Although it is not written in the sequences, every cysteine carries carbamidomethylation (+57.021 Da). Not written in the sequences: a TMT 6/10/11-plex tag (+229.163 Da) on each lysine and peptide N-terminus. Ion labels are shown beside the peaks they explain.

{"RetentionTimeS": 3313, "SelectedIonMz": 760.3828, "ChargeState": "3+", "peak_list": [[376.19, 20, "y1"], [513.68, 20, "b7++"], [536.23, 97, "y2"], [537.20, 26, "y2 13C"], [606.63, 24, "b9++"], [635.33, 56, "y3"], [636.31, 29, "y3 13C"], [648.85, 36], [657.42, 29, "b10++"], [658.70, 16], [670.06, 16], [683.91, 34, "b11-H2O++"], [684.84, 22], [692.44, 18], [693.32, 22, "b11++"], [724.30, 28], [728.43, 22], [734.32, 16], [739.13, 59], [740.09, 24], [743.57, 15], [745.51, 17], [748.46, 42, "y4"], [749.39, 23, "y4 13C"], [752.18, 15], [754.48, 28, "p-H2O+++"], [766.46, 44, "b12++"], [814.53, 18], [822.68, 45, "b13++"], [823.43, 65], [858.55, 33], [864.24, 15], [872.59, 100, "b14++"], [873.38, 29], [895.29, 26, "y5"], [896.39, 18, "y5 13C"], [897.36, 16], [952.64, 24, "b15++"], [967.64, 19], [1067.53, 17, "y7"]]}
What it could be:
1. SSEHINEGETAM(+15.99)LVCK - almost certain, 99%
Elemental formula: C89[13C]8H161N23[15N]2O33S2; Calculated mass: 2278.1339 Da; Backbone bonds with an ion: 8 of 15; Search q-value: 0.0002; Protein: Basigin (BSG, P35613); Taxon: Homo sapiens; Measured neutral mass: 2278.127 Da; Residues the ladder does not order: S1-E7, G8-E9

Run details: Material from Homo sapiens was analysed. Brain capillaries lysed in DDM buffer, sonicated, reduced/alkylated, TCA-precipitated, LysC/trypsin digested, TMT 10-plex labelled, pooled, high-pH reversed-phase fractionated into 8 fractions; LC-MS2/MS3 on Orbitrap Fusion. Protein cleavage by trypsin. How were the spectra acquired? On Orbitrap Fusion, using CID. Fragment m/z values are accurate only to about 0.5.